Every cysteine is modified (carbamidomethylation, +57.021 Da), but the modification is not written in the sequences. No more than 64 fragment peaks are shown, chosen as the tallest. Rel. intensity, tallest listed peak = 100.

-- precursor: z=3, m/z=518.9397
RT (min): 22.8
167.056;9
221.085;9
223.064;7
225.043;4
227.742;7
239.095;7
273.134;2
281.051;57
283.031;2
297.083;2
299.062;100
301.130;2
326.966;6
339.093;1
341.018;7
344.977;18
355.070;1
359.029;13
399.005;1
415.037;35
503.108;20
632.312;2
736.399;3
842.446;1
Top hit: QQSLQQPLSQNQR
How sure: tentative, 60%
Precursor neutral mass: 1553.797 Da
Explained peaks: 632.312 (y5), 842.446 (y7)

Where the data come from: Digestion was done with trypsin. Fragmentation mode: HCD.